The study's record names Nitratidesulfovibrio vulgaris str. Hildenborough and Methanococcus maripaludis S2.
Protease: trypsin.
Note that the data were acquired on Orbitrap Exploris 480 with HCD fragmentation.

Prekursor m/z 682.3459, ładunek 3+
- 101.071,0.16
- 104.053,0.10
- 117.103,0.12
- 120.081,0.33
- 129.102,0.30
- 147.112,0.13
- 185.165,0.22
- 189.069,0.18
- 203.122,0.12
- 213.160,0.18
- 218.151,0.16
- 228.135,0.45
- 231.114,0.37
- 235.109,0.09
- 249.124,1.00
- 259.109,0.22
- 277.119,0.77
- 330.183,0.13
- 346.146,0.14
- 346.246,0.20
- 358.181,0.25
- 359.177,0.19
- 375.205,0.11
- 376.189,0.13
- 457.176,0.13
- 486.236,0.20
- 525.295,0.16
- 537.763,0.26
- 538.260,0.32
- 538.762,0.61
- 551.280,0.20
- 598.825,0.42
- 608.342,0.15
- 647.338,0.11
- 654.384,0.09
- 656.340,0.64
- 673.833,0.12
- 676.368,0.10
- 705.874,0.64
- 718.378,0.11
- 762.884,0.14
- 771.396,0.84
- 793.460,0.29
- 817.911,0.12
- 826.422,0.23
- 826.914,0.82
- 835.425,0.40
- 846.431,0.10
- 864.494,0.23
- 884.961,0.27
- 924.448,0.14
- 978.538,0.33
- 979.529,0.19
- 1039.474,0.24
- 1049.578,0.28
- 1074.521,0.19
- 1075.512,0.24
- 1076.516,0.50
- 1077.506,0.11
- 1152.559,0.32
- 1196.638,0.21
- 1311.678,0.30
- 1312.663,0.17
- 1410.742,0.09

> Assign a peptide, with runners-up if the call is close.
  EFVQMVDFANAGKFDKAK: almost certain

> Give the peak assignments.
y1 147.11, y2 218.15, y3 346.25, y5 608.34, y7 793.46, y8 864.49, y9 978.54, y10 1049.58, y10²⁺ 525.30, y11 1196.64, y11²⁺ 598.83, y12 1311.68, y12²⁺ 656.34, y13 1410.74, y13²⁺ 705.87, y14²⁺ 771.40, y15²⁺ 835.43, y16²⁺ 884.96, b2 277.12, b3 376.19, y1-H2O 129.10, y12-H2O²⁺ 647.34, y14-NH3²⁺ 762.88, y15-H2O²⁺ 826.42, y15-NH3²⁺ 826.91, b2-H2O 259.11, b3-H2O 358.18, b4-H2O 486.24, a2 249.12, VQ internal 228.14, MVD internal 346.15, VQM internal 359.18, FVQ internal 375.21, immonium Q 101.07, immonium M 104.05, immonium F 120.08

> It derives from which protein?
4-hydroxy-tetrahydrodipicolinate synthase (dapA, Q6LZP8, Methanococcus maripaludis), residues 210 to 227.

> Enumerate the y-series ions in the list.
y1, y2, y3, y5, y7, y8, y9, y10, y11, y12, y13, y14, y15 and y16.

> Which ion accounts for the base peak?
For m/z 249.124, the assignment is a2: the first 2 residues (EF), charge 1+, minus CO.